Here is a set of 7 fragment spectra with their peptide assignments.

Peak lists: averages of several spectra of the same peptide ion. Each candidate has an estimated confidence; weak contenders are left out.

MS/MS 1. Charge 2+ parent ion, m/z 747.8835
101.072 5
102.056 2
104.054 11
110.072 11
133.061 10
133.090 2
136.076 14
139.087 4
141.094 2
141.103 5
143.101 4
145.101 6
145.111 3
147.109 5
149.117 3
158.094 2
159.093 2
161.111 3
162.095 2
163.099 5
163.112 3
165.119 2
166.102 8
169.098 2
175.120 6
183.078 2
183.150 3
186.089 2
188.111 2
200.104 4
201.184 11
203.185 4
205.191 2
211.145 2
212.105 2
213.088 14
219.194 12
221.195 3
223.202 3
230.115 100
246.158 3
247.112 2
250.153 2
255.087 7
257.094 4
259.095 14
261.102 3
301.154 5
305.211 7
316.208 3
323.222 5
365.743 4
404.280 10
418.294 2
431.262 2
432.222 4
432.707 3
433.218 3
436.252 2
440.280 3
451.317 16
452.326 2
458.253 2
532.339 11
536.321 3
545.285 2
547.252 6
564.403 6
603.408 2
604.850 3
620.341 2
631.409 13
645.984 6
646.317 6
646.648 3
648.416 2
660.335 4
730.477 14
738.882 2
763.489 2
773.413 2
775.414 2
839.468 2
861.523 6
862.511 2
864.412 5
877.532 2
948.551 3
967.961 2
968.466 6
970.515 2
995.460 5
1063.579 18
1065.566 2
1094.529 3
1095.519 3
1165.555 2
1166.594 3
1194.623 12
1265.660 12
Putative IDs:
#1 (itraq8)-VQVVMSDMAPN (0.99)
Mods: an iTRAQ 8-plex tag on the N-terminus
Interpreted peaks: {"230.115": "y2", "1063.579": "b7", "730.477": "b4", "213.088": "y2-NH3", "631.409": "b3", "1265.660": "b9", "1194.623": "b8", "104.054": "imm. M", "532.339": "b2", "404.280": "b1", "133.061": "y1", "305.211": "intact tag", "861.523": "b5", "101.072": "imm. Q", "141.103": "AP-CO internal", "301.154": "y3", "948.551": "b6", "169.098": "AP internal", "738.882": "precursor-H2O++", "603.408": "a3", "212.105": "y2-H2O"}

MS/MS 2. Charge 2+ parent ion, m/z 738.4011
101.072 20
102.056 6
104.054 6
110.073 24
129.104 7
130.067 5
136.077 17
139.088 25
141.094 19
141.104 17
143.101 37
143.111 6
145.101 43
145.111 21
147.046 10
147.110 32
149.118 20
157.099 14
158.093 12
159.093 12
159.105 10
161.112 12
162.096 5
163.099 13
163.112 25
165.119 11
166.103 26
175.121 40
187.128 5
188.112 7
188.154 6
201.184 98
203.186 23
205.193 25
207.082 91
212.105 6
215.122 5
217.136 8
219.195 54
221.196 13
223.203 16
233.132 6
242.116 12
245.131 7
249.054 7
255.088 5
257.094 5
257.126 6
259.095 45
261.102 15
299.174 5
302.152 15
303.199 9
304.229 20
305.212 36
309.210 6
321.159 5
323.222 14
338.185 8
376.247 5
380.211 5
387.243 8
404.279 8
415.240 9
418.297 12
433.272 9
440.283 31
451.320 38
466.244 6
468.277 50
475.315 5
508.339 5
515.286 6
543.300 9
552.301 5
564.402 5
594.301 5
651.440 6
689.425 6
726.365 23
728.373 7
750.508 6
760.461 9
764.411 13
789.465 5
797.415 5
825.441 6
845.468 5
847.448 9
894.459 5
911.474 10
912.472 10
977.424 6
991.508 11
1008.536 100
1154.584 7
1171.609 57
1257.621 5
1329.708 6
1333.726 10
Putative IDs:
#1 (itraq8)-YPFGLQQYR (0.99)
Mods: an iTRAQ 8-plex tag on the N-terminus
Interpreted peaks: {"1008.536": "y8", "468.277": "b1", "175.121": "y1", "305.212": "intact tag", "440.283": "a1", "101.072": "imm. Q", "136.077": "imm. Y", "764.411": "y6", "158.093": "y1-NH3", "991.508": "y8-NH3", "912.472": "y7 isotope", "911.474": "y7", "338.185": "y2", "466.244": "y3", "894.459": "y7-NH3", "321.159": "y2-NH3", "594.301": "y4"}

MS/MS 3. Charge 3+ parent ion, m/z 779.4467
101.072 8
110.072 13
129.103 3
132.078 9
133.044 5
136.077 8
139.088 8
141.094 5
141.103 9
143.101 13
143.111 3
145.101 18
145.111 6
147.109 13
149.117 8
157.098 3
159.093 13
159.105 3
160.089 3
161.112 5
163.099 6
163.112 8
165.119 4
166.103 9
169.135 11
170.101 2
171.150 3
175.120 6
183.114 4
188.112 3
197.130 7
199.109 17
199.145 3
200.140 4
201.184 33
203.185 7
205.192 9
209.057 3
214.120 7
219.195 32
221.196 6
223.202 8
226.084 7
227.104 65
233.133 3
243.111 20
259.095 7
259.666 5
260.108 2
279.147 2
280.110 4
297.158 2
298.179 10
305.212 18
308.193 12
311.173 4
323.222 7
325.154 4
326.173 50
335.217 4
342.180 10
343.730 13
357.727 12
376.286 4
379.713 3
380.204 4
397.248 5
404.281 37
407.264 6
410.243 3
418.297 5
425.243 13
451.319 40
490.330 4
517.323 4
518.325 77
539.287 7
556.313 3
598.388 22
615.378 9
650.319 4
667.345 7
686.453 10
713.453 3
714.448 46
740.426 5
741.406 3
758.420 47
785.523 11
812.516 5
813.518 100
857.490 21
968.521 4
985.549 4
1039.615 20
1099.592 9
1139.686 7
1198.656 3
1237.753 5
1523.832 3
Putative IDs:
#1 (itraq8)-VNPVVPEVVNQVC(cam)FK(itraq8) (0.99)
Mods: an iTRAQ 8-plex tag on the N-terminus, carbamidomethylation on C13 and an iTRAQ 8-plex tag on K15
Interpreted peaks: {"813.518": "b5", "518.325": "b2", "326.173": "VPE internal", "758.420": "y3", "714.448": "b4", "451.319": "y1", "404.281": "b1", "598.388": "y2", "857.490": "y4", "1039.615": "b7", "305.212": "intact tag", "425.243": "VVPE internal", "785.523": "a5", "342.180": "VNQ internal", "686.453": "a4", "615.378": "b3", "1099.592": "y6", "101.072": "imm. Q", "539.287": "PEVVN internal", "667.345": "PEVVNQ internal", "133.044": "imm. C(cam)", "1237.753": "b9", "376.286": "a1", "985.549": "y5", "968.521": "y5-NH3", "311.173": "NPV internal", "490.330": "a2", "410.243": "NPVV internal", "1198.656": "y7", "1523.832": "y10", "379.713": "y3++"}

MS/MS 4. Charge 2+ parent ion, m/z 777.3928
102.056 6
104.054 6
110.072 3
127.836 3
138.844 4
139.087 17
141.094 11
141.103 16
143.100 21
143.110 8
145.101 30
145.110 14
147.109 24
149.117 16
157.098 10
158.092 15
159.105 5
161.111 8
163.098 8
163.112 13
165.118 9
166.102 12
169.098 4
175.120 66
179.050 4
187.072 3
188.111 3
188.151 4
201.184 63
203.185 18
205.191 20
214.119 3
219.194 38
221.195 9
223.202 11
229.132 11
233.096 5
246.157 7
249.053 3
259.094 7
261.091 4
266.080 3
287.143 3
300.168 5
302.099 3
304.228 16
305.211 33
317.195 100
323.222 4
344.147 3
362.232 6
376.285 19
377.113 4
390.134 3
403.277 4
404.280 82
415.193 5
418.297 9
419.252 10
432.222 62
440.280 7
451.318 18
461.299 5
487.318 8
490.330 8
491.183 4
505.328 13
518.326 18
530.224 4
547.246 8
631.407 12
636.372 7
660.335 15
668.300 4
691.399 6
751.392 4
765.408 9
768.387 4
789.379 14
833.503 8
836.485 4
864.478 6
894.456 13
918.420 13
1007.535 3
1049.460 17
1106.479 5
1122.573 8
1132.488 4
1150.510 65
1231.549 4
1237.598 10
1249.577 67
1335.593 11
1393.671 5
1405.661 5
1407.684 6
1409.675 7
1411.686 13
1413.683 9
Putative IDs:
#1 (itraq8)-VTMEELDDAAR (0.99)
Mods: an iTRAQ 8-plex tag on the N-terminus
Interpreted peaks: {"317.195": "y3", "404.280": "b1", "175.120": "y1", "1150.510": "y10", "432.222": "y4", "305.211": "intact tag", "376.285": "a1", "1049.460": "y9", "158.092": "y1-NH3", "660.335": "y6", "789.379": "y7", "894.456": "b5", "918.420": "y8", "505.328": "b2", "229.132": "y2-NH3", "1237.598": "b8", "765.408": "b4", "487.318": "b2-H2O", "547.246": "y5", "1122.573": "b7", "636.372": "b3", "259.094": "EE internal", "246.157": "y2", "104.054": "imm. M", "102.056": "imm. E", "300.168": "y3-NH3", "415.193": "y4-NH3", "233.096": "TM internal", "768.387": "precursor-H2O++", "491.183": "TMEE internal", "261.091": "ME internal", "530.224": "y5-NH3", "187.072": "DA internal", "302.099": "DDA internal", "390.134": "MEE internal", "344.147": "LDD internal", "1007.535": "b6"}

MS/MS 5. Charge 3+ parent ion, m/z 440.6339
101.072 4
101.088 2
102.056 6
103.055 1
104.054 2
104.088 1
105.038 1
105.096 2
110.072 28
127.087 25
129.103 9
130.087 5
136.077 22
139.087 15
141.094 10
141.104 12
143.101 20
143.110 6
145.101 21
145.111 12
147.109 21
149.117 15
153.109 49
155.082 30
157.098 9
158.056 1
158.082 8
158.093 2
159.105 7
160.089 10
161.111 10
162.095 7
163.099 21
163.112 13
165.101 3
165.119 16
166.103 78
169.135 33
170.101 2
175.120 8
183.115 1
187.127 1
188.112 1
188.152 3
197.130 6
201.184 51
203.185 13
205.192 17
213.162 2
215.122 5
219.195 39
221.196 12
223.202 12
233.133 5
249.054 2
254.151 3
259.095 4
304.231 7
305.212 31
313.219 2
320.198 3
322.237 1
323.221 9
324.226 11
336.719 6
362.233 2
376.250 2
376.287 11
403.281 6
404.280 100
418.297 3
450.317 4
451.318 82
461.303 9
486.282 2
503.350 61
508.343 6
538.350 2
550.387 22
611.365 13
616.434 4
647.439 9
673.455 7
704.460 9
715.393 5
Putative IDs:
#1 (itraq8)-VVIGPVK(itraq8) (0.99)
Mods: an iTRAQ 8-plex tag on the N-terminus and an iTRAQ 8-plex tag on K7
Interpreted peaks: {"404.280": "b1", "451.318": "y1", "503.350": "b2", "305.212": "intact tag", "550.387": "y2", "324.226": "y3++", "376.287": "a1", "704.460": "y4", "647.439": "y3", "673.455": "b4", "616.434": "b3", "254.151": "GPV internal"}

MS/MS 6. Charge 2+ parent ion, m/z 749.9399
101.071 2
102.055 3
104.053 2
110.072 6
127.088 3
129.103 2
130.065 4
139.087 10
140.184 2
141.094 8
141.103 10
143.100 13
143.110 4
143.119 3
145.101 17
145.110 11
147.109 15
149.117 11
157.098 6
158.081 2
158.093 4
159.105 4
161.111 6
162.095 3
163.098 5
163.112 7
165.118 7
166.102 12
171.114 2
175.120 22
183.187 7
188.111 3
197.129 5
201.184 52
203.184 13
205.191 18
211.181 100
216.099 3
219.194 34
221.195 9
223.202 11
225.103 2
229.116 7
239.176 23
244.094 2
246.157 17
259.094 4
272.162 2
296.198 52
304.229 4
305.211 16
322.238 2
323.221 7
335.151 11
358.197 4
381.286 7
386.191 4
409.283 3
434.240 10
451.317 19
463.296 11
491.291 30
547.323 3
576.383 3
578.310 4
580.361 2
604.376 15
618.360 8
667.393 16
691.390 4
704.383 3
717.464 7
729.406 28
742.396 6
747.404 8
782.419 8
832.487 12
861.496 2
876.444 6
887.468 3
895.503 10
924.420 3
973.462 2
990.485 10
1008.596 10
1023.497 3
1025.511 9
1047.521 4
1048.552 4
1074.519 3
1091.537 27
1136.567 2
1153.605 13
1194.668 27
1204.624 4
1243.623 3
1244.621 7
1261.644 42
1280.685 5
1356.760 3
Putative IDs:
#1 (itraq8)-WLLDSEK(itraq8) (0.90)
Mods: an iTRAQ 8-plex tag on the N-terminus and an iTRAQ 8-plex tag on K7
Interpreted peaks: {"491.291": "b1", "451.317": "y1", "667.393": "y3", "305.211": "intact tag", "604.376": "b2", "832.487": "b4", "463.296": "a1", "1008.596": "y6", "895.503": "y5", "782.419": "y4", "717.464": "b3", "1048.552": "b6", "576.383": "a2", "102.055": "imm. E", "580.361": "y2"}

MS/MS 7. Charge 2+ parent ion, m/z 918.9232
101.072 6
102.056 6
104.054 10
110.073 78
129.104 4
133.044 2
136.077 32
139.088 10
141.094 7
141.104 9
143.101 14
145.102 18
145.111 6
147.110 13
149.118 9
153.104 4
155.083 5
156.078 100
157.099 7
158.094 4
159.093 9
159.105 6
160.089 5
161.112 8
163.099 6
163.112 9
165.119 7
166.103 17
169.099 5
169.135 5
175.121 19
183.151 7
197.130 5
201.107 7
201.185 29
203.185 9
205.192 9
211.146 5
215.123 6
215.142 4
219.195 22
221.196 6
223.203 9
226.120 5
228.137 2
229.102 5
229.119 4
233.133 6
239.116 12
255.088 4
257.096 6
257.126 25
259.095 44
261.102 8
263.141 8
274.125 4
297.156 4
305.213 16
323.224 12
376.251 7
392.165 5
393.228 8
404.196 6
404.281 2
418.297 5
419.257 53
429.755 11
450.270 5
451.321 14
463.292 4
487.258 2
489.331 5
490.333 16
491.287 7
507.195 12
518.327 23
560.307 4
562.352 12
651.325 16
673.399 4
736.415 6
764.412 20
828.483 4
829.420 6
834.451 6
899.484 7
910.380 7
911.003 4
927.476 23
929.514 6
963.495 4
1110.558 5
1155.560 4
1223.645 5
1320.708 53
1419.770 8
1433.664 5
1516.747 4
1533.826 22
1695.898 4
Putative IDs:
#1 (itraq8)-WC(cam)IYPMYDFTH (0.99)
Mods: an iTRAQ 8-plex tag on the N-terminus and carbamidomethylation on C2
Interpreted peaks: {"156.078": "y1", "110.073": "imm. H", "136.077": "imm. Y", "257.126": "y2", "927.476": "b4", "764.412": "b3", "305.213": "intact tag", "651.325": "b2", "239.116": "y2-H2O", "507.195": "PMYD internal", "104.054": "imm. M", "159.093": "imm. W", "491.287": "b1", "910.380": "y7", "899.484": "a4", "404.196": "y3", "736.415": "a3", "392.165": "YPM internal", "1433.664": "b8", "1155.560": "b6", "133.044": "imm. C(cam)"}

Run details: The sample material stems from Escherichia coli. MS/MS fragmentation: HCD.